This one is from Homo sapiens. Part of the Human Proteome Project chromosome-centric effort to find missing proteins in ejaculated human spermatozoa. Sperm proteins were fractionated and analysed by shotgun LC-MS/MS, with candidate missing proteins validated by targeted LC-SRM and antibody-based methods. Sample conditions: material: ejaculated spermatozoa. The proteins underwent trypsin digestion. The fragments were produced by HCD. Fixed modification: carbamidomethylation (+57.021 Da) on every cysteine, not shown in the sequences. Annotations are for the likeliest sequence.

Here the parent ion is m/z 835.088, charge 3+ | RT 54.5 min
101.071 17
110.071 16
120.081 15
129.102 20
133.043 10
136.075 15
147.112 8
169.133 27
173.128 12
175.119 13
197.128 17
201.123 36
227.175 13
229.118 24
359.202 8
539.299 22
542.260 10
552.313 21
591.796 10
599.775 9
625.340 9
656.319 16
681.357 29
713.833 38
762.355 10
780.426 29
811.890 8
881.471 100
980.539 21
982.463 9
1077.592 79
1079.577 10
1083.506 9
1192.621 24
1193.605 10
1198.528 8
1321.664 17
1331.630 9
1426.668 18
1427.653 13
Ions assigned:
* 175.119 = y(1)
* 552.313 = y(4)
* 681.357 = y(5)
* 780.426 = y(6)
* 881.471 = y(7)
* 980.539 = y(8)
* 1077.592 = y(9)
* 539.299 = y(9)^2+
* 1192.621 = y(10)
* 1321.664 = y(11)
* 229.118 = b(2)
* 982.463 = b(8)
* 1083.506 = b(9)
* 542.260 = b(9)^2+
* 591.796 = b(10)^2+
* 656.319 = b(11)^2+
* 1426.668 = b(12)
* 713.833 = b(12)^2+
* 762.355 = b(13)^2+
* 811.890 = b(14)^2+
* 201.123 = a(2)
* 169.133 = int. PV-CO
* 197.128 = int. PV
* 101.071 = imm(Q)
* 110.071 = imm(H)
* 133.043 = imm(C(cam))
* 136.075 = imm(Y)
Peptide call: VECQSHKLTVEDPVTVEYITR
Confidence: near certain, 99%
Modified residues: only the fixed ones
Formula: C108H175N29O37S
Calculated monoisotopic mass: 2502.2424 Da
Matched intensity: 82%
Source protein: Proteasome subunit alpha-type 8 (PSMA8, Q8TAA3)
Position in protein: 97-117
Organism: Homo sapiens